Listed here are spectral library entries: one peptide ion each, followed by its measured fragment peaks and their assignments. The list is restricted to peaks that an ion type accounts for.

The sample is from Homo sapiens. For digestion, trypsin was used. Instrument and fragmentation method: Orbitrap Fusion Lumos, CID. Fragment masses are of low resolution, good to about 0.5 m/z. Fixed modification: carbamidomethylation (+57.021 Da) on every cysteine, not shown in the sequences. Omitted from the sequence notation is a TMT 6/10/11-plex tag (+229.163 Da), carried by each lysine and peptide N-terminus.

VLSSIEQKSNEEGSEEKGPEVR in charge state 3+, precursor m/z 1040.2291
616.3 19 [b4]
658.8 33 [y10++]
773.1 24 [b10++]
788.1 15 [y12++]
837.7 18 [b11++]
845.1 16 [y13++]
855.0 16 [b17+++]
858.5 34 [b6]
859.5 22 [b6 13C]
902.1 47 [b12++]
914.5 23 [y6]
915.7 16 [y6 13C]
930.8 17 [b13++]
949.3 25 [b20+++]
982.4 59 [b21+++]
986.6 17 [b7]
1103.3 28 [b16++]
1131.3 47 [y16++]
1195.7 29 [y17++]
1252.4 19 [y18++]
1282.0 30 [b17++]
1296.0 24 [y19++]
1310.3 15 [b18++]
1316.7 28 [y10]
1339.5 84 [y20++]
1396.1 98 [y21++]
1423.5 100 [b20++]
1445.6 48 [y11]
1446.5 27 [y11 13C]
1473.0 84 [b21++]
Reliability: 99%

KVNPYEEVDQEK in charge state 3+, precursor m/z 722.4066
376.3 22 [y1]
400.9 16 [b3++]
505.4 12 [y2]
530.9 40 [b5++]
595.6 28 [b6++]
616.4 13 [y3-NH3]
633.4 42 [y3]
634.5 10 [y3 13C]
659.7 77 [b7++]
683.4 11 [y9++]
686.6 12 [b2]
709.5 64 [b8++]
716.6 19 [p-H2O+++]
748.4 53 [y4]
767.0 100 [b9++]
772.5 8 [a3]
800.5 24 [b3]
831.1 10 [b10++]
847.5 22 [y5]
895.6 31 [b11++]
976.5 10 [y6]
Reliability: 99%

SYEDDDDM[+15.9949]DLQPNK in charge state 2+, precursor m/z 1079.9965
587.4 100 [y3]
588.3 38 [y3 13C]
698.4 22 [y4-NH3]
724.4 26 [b4]
828.6 71 [y5]
839.4 44 [b5]
954.5 33 [b6]
1051.4 10 [b7-H2O]
1069.4 33 [b7]
1070.5 23 [b7 13C]
1216.4 25 [b8]
1313.4 17 [b9-H2O]
1331.4 17 [b9]
1572.7 17 [b11]
Reliability: 99%

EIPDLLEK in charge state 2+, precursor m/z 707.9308
331.2 10 [a1]
359.2 36 [b1]
360.2 3 [b1 13C]
376.2 15 [y1]
444.2 15 [a2]
472.3 40 [b2]
473.2 4 [b2 13C]
505.4 7 [y2]
528.9 3 [y7++]
618.4 6 [y3]
684.5 38 [b4]
699.1 9 [p-H2O++]
731.5 49 [y4]
732.3 4 [y4 13C]
797.5 6 [b5]
846.5 4 [y5]
882.5 2 [a6]
910.6 7 [b6]
925.5 5 [y6-H2O]
943.6 100 [y6]
944.8 5 [y6 13C]
1039.6 12 [b7]
1056.6 20 [y7]
1057.7 2 [y7 13C]
Reliability: 99%

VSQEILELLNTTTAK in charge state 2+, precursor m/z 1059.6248
376.2 76 [y1]
673.4 71 [b4]
786.5 28 [b5]
864.5 36 [y6]
899.5 49 [b6]
900.5 32 [b6 13C]
977.6 37 [y7]
1028.5 100 [b7]
1029.5 56 [b7 13C]
1090.7 39 [y8]
1091.7 31 [y8 13C]
1141.7 72 [b8]
Reliability: 99%